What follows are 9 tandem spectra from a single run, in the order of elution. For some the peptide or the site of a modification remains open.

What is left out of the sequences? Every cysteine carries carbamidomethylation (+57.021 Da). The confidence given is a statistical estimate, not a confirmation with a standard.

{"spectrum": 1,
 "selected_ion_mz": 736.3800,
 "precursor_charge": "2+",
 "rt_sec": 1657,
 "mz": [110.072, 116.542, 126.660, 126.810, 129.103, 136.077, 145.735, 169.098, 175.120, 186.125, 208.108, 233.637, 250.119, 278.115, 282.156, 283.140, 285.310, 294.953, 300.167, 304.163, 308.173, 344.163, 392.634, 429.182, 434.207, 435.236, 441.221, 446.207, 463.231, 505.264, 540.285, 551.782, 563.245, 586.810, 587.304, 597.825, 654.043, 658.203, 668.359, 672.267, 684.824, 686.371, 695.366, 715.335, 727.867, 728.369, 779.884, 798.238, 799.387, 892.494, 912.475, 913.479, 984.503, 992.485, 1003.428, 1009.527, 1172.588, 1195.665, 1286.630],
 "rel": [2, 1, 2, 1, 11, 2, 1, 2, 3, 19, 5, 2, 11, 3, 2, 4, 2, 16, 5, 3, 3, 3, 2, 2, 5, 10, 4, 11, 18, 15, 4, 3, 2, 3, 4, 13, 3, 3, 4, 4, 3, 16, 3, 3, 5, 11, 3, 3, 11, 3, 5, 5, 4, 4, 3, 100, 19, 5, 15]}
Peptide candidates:
1) GKNYPIMNLHER - 0.99
Precursor error: +3.6 ppm | Share of listed intensity explained: 64% | Backbone bonds with an ion: 9 of 11
Annotation: y1 (175.120), y2 (304.163), y3 (441.221), y5 (668.359), y6 (799.387), y7 (912.475), y8 (1009.527), y8 2+ (505.264), y9 (1172.588), y10 (1286.630), b2 (186.125), b3 (300.167), b4 (463.231), y8-NH3 (992.485), b2-NH3 (169.098), b3-H2O (282.156), b3-NH3 (283.140), b4-NH3 (446.207), a4 (435.236), precursor-NH3 2+ (727.867), int. NY-CO (250.119), int. NY (278.115), immonium H (110.072), immonium Y (136.077)

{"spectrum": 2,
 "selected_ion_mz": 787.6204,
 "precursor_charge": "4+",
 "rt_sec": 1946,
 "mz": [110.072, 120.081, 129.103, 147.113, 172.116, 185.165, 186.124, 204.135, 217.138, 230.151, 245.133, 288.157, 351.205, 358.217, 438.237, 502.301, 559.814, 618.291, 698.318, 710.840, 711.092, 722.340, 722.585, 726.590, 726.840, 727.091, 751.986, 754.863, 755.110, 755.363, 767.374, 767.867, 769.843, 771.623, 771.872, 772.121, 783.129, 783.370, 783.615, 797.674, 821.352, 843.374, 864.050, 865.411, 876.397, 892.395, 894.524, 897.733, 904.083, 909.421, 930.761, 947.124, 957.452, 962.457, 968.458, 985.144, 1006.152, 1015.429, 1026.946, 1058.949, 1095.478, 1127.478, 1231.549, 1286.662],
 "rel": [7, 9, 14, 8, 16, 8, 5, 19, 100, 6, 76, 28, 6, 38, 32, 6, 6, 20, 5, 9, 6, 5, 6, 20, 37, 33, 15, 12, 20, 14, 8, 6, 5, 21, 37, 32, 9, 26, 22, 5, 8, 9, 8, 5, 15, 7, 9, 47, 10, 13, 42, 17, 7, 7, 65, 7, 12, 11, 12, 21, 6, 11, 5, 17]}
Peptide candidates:
1) MLLVTKAHHSSQEM[+15.9949]SSEYREYADSFGK - 0.99
Precursor error: +2.8 ppm | Share of listed intensity explained: 81% | Backbone bonds with an ion: 16 of 26
Annotation: y1 (147.113), y2 (204.135), y3 (351.205), y4 (438.237), y10 2+ (618.291), y13 2+ (769.843), y17 2+ (1015.429), y18 2+ (1058.949), y19 2+ (1127.478), y19 3+ (751.986), y20 3+ (797.674), y21 3+ (821.352), y22 3+ (864.050), y23 3+ (897.733), y24 3+ (930.761), y24 4+ (698.318), y25 3+ (968.458), y25 4+ (726.590), y26 3+ (1006.152), y26 4+ (754.863), b2 (245.133), b3 (358.217), b8 (894.524), b10 2+ (559.814), b23 3+ (904.083), y1-H2O (129.103), y2-H2O (186.124), y18-CH4SO 2+ (1026.946), y19-CH4SO 2+ (1095.478), a2 (217.138), precursor-CH4SO 4+ (771.623), precursor-NH3 4+ (783.370), int. TK (230.151), immonium H (110.072), immonium F (120.081), y25 4+ iso1 (726.840), y25 4+ iso2 (727.091), y26 4+ iso1 (755.110), y26 4+ iso2 (755.363), precursor-CH4SO 4+ iso1 (771.872), precursor-CH4SO 4+ iso2 (772.121), precursor-NH3 4+ iso1 (783.615)

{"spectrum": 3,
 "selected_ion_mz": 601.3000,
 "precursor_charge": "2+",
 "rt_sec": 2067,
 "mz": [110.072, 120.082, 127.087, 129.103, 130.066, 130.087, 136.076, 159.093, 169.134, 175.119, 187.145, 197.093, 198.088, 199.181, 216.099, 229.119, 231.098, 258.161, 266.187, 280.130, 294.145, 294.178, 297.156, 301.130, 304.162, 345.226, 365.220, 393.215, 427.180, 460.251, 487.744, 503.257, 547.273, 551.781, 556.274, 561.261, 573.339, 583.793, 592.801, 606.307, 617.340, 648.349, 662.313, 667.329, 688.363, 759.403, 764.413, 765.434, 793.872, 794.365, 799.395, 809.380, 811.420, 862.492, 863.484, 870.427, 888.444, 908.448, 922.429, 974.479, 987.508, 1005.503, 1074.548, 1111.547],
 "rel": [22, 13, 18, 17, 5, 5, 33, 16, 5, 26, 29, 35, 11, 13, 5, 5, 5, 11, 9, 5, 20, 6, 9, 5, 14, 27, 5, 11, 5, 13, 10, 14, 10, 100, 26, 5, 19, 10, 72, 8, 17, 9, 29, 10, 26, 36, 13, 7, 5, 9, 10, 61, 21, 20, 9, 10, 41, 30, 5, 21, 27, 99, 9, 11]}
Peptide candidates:
1) [+42.0106]-GPPVFTQEER - 0.99
Precursor error: +6.6 ppm | Share of listed intensity explained: 38% | Backbone bonds with an ion: 8 of 9
Annotation: y1 (175.119), y2 (304.162), y4 (561.261), y5 (662.313), y6 (809.380), y7 (908.448), y8 (1005.503), y8 2+ (503.257), y9 2+ (551.781), b2 (197.093), b3 (294.145), b4 (393.215), a4 (365.220), immonium F (120.082)

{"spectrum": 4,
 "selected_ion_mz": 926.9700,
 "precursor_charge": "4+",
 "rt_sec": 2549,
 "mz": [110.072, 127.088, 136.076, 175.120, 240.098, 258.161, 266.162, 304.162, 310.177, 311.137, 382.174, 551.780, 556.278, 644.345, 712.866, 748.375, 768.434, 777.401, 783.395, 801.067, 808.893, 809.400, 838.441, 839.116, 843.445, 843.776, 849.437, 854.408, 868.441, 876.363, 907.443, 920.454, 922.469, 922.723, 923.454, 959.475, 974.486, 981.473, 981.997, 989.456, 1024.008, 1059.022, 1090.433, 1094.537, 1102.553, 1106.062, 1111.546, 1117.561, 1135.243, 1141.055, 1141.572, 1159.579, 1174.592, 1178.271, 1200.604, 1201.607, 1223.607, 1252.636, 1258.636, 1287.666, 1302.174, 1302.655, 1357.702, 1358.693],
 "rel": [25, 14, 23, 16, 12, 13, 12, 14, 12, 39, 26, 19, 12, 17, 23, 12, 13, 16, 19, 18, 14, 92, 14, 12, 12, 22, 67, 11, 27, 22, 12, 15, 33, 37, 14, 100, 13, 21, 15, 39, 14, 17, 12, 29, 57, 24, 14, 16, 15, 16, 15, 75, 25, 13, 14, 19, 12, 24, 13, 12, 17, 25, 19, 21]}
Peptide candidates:
1) [-17.0265]-QARAMGDYLIVGVHTDEEIAKHKGPPVFTQEER - 0.90
Precursor error: +2.5 ppm | Share of listed intensity explained: 52% | Backbone bonds with an ion: 14 of 32
Annotation: y1 (175.120), y2 (304.162), y10 (1159.579), y11 (1287.666), y11 2+ (644.345), y12 2+ (712.866), y19 2+ (1106.062), y20 2+ (1174.592), y20 3+ (783.395), y22 2+ (1252.636), y24 2+ (1358.693), b8 (876.363), b9 (989.456), b10 (1102.553), b10 2+ (551.780), b11 (1201.607), b12 (1258.636), b13 (1357.702), b17 2+ (920.454), b21 2+ (1141.055), b23 3+ (849.437), b24 2+ (1302.174), b24 3+ (868.441), y10-H2O (1141.572), b22-H2O 2+ (1200.604), precursor-H2O 4+ (922.469), precursor-NH3 4+ (922.723), int. KH (266.162), immonium H (110.072), immonium Y (136.076)

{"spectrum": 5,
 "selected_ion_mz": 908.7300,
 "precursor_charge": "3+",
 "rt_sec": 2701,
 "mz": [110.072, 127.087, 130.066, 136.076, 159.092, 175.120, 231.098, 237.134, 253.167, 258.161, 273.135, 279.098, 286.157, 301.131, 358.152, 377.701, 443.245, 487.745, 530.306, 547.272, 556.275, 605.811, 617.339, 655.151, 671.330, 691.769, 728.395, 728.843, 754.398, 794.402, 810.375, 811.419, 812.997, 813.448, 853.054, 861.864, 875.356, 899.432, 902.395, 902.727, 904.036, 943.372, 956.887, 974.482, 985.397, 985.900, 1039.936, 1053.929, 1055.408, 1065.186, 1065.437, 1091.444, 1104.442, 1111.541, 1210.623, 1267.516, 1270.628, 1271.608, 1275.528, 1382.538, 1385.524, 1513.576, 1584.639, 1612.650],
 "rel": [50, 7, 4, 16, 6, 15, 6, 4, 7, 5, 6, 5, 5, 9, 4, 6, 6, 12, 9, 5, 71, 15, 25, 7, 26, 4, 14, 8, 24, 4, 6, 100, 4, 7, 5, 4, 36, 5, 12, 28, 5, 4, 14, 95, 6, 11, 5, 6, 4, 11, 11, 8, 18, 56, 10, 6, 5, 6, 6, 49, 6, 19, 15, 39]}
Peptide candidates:
1) AVRVWCDGCYDMVHYGHSNQLR at M+1 - 0.90
Share of listed intensity explained: 63% | Backbone bonds with an ion: 11 of 21
Annotation: y1 (175.120), y4 (530.306), y5 (617.339), y6 (754.398), y6 2+ (377.701), y7 (811.419), y8 (974.482), y8 2+ (487.745), y9 (1111.541), y9 2+ (556.275), y10 (1210.623), y10 2+ (605.811), y11 2+ (671.330), y12 2+ (728.843), y13 2+ (810.375), y9-H2O 2+ (547.272), precursor-H2O 3+ (902.395), precursor-NH3 3+ (902.727), int. VH (237.134), int. VW-CO (258.161), int. HY-CO (273.135), int. YD (279.098), int. VW (286.157), int. HY (301.131), int. HYG (358.152), immonium H (110.072), immonium Y (136.076), immonium W (159.092)

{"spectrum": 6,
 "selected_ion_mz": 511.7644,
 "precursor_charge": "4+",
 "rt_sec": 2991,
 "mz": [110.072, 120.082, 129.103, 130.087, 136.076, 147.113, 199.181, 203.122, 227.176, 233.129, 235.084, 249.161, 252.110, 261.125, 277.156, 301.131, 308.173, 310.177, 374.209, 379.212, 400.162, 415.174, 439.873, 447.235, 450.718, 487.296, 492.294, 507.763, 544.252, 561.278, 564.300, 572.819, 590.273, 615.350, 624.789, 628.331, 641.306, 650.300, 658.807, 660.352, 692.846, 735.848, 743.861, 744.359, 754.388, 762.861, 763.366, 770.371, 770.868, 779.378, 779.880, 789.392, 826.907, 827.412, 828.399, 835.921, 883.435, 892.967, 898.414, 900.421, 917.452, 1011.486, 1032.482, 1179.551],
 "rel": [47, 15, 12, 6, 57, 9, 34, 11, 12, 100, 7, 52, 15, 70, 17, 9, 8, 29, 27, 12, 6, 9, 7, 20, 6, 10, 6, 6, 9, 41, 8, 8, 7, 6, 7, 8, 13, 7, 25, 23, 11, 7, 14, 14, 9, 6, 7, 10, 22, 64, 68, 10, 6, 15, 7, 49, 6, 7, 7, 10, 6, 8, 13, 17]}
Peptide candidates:
1) PYIIAGLHFDQEVNHYK - 0.99
Precursor error: +3.5 ppm | Share of listed intensity explained: 89% | Backbone bonds with an ion: 15 of 16
Annotation: y1 (147.113), y2 (310.177), y3 (447.235), y4 (561.278), y5 (660.352), y6 (789.392), y7 (917.452), y8 (1032.482), y9 (1179.551), y9 2+ (590.273), y10 2+ (658.807), y12 2+ (743.861), y13 2+ (779.378), y14 2+ (835.921), b2 (261.125), b3 (374.209), b4 (487.296), b6 (615.350), b10 2+ (564.300), b11 2+ (628.331), b12 2+ (692.846), y1-H2O (129.103), y1-NH3 (130.087), y4-NH3 (544.252), y7-NH3 (900.421), y7-NH3 2+ (450.718), y10-NH3 2+ (650.300), y13-H2O 2+ (770.371), y13-NH3 2+ (770.868), y14-NH3 2+ (827.412), a2 (233.129), int. II-CO (199.181), int. II (227.176), int. YI-CO (249.161), int. NH (252.110), int. YI (277.156), int. HY (301.131), int. GLH (308.173), int. AGLH (379.212), int. HFD (400.162), int. NHY (415.174), immonium H (110.072), immonium F (120.082), immonium Y (136.076), y12 2+ iso1 (744.359), y13 2+ iso1 (779.880)

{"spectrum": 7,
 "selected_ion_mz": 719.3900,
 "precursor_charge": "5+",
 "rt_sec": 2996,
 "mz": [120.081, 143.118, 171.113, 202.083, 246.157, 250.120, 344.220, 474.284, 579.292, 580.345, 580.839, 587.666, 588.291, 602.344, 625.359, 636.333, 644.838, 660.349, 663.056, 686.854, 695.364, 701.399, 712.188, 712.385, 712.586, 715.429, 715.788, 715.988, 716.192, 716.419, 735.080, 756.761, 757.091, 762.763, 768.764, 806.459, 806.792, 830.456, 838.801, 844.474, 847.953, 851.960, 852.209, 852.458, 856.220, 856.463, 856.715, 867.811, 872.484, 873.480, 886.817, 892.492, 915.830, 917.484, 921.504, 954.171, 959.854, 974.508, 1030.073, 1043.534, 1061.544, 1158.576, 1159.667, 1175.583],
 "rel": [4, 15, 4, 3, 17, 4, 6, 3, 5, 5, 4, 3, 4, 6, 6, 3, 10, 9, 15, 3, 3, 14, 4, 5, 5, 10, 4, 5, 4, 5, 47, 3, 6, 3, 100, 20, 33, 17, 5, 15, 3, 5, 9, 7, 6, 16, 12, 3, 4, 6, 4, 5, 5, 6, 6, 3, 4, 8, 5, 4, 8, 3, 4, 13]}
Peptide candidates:
1) GIFRQIDSGSNLTTDLIVQRIITN[+0.9840]RLEYEAR - 0.35
2) GIFRQIDSGSNLTTDLIVQRIITNRLEYEAR at M+1 - 0.30
3) GIFRQIDSGSNLTTDLIVQ[+0.9840]RIITNRLEYEAR - 0.25
Annotation, assuming the first: y2 (246.157), y20 3+ (806.792), b2 (171.113), b4 (474.284), b5 (602.344), b6 (715.429), b7 (830.456), b8 (917.484), b9 (974.508), b10 (1061.544), b11 (1175.583), b11 2+ (588.291), b12 2+ (644.838), b13 2+ (695.364), y14-H2O 2+ (872.484), b10-H2O (1043.534), b11-H2O 2+ (579.292), b13-NH3 2+ (686.854), a2 (143.118), precursor-H2O 5+ (715.788), precursor-NH3 5+ (715.988), immonium F (120.081), precursor-NH3 5+ iso1 (716.192)

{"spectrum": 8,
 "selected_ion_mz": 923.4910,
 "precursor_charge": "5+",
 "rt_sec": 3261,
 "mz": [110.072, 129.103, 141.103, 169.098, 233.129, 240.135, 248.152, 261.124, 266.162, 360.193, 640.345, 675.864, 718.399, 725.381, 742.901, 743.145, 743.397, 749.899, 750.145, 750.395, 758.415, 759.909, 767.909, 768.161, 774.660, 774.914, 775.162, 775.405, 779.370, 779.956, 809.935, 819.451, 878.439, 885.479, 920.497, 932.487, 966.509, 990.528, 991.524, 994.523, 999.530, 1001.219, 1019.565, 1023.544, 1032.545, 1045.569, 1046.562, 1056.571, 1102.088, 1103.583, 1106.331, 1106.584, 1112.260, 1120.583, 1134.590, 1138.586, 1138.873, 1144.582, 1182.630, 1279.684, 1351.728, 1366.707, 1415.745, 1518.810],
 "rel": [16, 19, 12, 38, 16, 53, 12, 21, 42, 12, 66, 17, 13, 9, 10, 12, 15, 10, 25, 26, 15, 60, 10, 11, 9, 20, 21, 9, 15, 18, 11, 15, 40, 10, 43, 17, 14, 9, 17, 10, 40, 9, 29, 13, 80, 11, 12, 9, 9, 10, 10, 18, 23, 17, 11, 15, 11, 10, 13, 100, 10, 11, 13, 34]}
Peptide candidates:
1) HKGPPVFTQEERYKMVQAIKWVDEVVPAAPYVTTLETLDK - 0.90
Precursor error: +3.2 ppm | Share of listed intensity explained: 60% | Backbone bonds with an ion: 12 of 39
Annotation: y6 (718.399), y7 (819.451), y8 (920.497), y9 (1019.565), y10 (1182.630), y11 (1279.684), y11 2+ (640.345), y12 2+ (675.864), y14 (1518.810), y14 2+ (759.909), b2 (266.162), b19 2+ (1120.583), b24 3+ (966.509), b25 3+ (999.530), b26 3+ (1032.545), b29 3+ (1112.260), y1-H2O (129.103), b2-H2O (248.152), int. PA-CO (141.103), int. PA (169.098), int. PY-CO (233.129), int. PAA (240.135), int. PY (261.124), int. PYV (360.193), immonium H (110.072)

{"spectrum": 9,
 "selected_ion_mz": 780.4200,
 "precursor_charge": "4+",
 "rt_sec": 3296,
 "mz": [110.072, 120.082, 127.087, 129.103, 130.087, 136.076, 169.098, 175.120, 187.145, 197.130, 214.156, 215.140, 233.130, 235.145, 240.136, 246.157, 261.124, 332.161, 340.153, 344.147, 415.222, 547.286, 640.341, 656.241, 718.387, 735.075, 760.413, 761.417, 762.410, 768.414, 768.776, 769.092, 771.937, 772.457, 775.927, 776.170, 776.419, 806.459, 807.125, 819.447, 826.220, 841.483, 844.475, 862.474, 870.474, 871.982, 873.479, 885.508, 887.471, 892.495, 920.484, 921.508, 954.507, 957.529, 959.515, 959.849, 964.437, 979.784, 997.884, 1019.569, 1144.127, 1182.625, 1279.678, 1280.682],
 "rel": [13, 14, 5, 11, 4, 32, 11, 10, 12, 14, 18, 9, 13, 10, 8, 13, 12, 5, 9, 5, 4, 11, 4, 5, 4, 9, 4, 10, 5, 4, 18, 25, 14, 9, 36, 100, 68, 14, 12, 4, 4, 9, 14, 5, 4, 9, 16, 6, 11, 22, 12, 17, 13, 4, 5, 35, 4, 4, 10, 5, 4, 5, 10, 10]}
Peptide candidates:
1) QIDSGSNLTTDLIVQRIITNRLEYEAR - 0.90
Precursor error: +2.9 ppm | Share of listed intensity explained: 60% | Backbone bonds with an ion: 10 of 26
Annotation: y1 (175.120), y2 (246.157), y18 3+ (735.075), y19 3+ (768.776), y20 3+ (806.459), y21 3+ (844.475), y22 3+ (873.479), y23 3+ (892.495), y24 3+ (921.508), y25 3+ (959.849), y4-NH3 2+ (261.124), y14-H2O 2+ (871.982), y19-NH3 2+ (1144.127), b3-NH3 (340.153), b16-H2O 2+ (862.474), a2 (214.156), precursor-H2O 4+ (775.927), precursor-NH3 4+ (776.170), int. LT-CO (187.145), int. LT-H2O (197.130), int. LT (215.140), immonium Y (136.076), precursor-NH3 4+ iso1 (776.419)

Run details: This one is from Homo sapiens. The digesting enzyme was trypsin. These are HCD spectra.